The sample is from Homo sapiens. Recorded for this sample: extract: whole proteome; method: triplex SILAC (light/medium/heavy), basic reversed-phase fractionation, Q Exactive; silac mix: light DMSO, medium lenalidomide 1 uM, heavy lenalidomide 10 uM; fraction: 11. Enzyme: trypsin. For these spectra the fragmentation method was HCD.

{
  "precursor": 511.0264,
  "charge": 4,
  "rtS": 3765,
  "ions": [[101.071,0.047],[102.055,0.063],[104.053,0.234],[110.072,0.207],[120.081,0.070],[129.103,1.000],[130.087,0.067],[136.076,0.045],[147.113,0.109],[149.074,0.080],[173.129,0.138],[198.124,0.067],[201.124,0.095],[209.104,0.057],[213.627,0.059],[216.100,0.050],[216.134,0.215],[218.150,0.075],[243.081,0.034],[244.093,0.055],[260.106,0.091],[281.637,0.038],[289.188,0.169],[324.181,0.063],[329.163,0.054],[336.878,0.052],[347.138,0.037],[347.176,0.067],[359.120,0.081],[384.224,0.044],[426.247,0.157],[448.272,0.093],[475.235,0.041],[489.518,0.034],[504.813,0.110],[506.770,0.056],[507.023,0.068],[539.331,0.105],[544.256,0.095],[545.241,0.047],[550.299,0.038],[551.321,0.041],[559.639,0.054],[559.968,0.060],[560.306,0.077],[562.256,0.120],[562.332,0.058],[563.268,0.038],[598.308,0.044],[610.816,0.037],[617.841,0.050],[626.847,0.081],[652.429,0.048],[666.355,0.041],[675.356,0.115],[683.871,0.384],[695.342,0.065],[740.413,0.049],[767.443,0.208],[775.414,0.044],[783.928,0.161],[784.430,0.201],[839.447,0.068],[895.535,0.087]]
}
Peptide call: SKMQSINEDLKDILHAAK
Match probability: 99%
Modifications: none
Chemical formula: C87H149N25O29S
Calculated mass: 2040.0674 Da
Matched intensity: 84%
Cleavages seen: 16 of 17
Observed mass: 2040.076 Da
Residues whose order the peaks leave open: S1-K2
Labelled peaks: 147.113 = y1, 218.150 = y2, 289.188 = y3, 426.247 = y4, 213.627 = y4 2+, 539.331 = y5, 767.443 = y7, 384.224 = y7 2+, 895.535 = y8, 448.272 = y8 2+, 504.813 = y9 2+, 336.878 = y9 3+, 562.332 = y10 2+, 626.847 = y11 2+, 683.871 = y12 2+, 740.413 = y13 2+, 783.928 = y14 2+, 216.134 = b2, 347.176 = b3, 475.235 = b4, 281.637 = b5 2+, 675.356 = b6, 695.342 = b12 2+, 129.103 = y1-H2O, 130.087 = y1-NH3, 201.124 = y2-NH3, 617.841 = y11-H2O 2+, 775.414 = y14-NH3 2+, 839.447 = y15-NH3 2+, 198.124 = b2-H2O, 329.163 = b3-H2O, 544.256 = b5-H2O, 545.241 = b5-NH3, 506.770 = precursor-NH3 4+, 209.104 = int. HA, 216.100 = int. QS, 244.093 = int. NE, 260.106 = int. MQ, 347.138 = int. MQS, 359.120 = int. NED, 101.071 = immonium Q, 102.055 = immonium E, 104.053 = immonium M, 110.072 = immonium H, 507.023 = precursor-NH3 4+ iso1, 784.430 = y14 2+ iso1